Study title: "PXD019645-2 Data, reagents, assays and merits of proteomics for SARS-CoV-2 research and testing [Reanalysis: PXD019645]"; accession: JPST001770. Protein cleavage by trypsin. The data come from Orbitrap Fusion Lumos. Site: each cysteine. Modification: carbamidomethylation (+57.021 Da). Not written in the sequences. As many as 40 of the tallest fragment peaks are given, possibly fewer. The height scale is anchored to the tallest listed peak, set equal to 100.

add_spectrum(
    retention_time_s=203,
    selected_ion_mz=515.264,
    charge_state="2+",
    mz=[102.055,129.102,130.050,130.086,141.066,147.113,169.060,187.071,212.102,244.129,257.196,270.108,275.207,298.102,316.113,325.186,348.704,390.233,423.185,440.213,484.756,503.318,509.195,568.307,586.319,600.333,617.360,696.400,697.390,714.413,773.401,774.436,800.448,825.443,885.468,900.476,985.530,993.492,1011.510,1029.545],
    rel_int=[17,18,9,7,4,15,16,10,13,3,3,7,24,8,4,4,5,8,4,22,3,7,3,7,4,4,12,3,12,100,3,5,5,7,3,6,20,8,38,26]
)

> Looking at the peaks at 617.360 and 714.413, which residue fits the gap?
They sit 97.053 apart, and that matches proline (P) (residue mass 97.053).

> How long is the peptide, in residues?
Residues: 9.

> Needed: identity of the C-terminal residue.
Residue: lysine (K).

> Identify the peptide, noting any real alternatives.
#1 EGEPNLDKK (secure, 99%)

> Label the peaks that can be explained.
a_1	102.055
y_1-H2O	129.102
y_1-NH3	130.086
y_1	147.113
b_2-H2O	169.060
b_2	187.071
internal PN	212.102
internal DK	244.129
y_2-H2O	257.196
y_2	275.207
b_3-H2O	298.102
b_3	316.113
internal PNL	325.186
y_6-H2O++	348.704
y_3	390.233
internal PNLD	440.213
y_4	503.318
b_5-H2O	509.195
internal PNLDK	568.307
y_5-NH3	600.333
y_5	617.360
y_6-H2O	696.400
y_6-NH3	697.390
y_6	714.413
y_7-H2O	825.443
y_8	900.476

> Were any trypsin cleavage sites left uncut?
1 (after K8).

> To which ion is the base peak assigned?
At m/z 714.413: y_6, corresponding to the last 6 residues (PNLDKK), charge 1+.

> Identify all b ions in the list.
b2 and b3.